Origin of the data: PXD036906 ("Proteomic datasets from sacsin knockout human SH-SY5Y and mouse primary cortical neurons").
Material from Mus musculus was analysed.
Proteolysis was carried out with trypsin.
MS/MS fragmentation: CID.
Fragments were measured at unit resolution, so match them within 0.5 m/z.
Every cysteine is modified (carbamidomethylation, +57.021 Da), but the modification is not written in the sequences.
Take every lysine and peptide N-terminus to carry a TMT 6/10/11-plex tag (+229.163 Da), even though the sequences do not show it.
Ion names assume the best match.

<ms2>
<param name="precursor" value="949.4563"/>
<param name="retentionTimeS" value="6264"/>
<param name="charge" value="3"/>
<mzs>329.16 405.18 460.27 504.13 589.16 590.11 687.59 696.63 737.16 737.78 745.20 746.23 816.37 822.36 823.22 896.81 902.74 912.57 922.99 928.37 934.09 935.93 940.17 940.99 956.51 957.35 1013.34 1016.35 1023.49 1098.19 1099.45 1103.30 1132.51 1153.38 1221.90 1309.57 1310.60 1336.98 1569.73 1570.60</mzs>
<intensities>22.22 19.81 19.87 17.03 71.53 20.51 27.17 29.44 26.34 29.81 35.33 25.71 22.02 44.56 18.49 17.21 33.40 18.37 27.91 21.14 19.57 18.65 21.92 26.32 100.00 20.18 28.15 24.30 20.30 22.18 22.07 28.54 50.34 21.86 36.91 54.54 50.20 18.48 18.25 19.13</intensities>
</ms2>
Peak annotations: 405.18 is y3, 822.36 is y6, 1098.19 is y8, 329.16 is b1, 816.37 is b5, 696.63 is b10^2+, 956.51 is b14^2+, 1013.34 is b15^2+, 1221.90 is b18^2+, 1336.98 is b20^2+, 737.16 is b11-H2O^2+, 1016.35 is b7 or y16^2+, 823.22 is y6 isotope
Potential peptides:
1. VQVFLAECDTVEQYICQETER | fairly confident
PTMs: only the fixed ones
Formula: C119[13C]4H193N30[15N]O42S2
Intensity explained: 35%
Bonds covered: 8 of 20
Source protein: BAG family molecular chaperone regulator 1 (Bag1, Q60739)
Location: 325-345
Precursor neutral mass: 2845.347 Da
Order taken from the database: Q2-L5, A6-T10, V11-Q13, C16-E18, T19-E20